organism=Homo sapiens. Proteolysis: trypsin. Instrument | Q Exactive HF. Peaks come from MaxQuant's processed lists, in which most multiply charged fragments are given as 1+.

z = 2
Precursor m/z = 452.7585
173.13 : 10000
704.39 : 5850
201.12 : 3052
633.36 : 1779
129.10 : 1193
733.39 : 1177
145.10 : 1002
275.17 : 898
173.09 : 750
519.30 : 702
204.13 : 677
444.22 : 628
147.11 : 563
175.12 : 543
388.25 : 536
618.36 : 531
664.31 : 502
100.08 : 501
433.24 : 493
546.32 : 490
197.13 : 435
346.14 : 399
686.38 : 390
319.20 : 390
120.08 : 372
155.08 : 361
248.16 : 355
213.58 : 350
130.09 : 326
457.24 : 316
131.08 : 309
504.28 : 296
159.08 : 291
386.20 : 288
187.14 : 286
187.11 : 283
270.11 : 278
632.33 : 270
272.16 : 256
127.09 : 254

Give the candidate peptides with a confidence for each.
1. SLASLNATK (confidence 99%)

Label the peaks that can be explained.
129.10 [y1-H2O], 130.09 [y1-NH3], 131.08 [AS-CO internal], 145.10 [AT-CO internal], 147.11 [y1], 155.08 [AT-H2O internal], 159.08 [AS internal], 173.09 [AT internal], 173.13 [a2], 201.12 [b2], 248.16 [y2], 272.16 [b3], 319.20 [y3], 386.20 [ASLN internal], 433.24 [y4], 546.32 [y5], 633.36 [y6], 686.38 [y7-H2O], 704.39 [y7]

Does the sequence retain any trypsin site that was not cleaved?
The peptide contains none.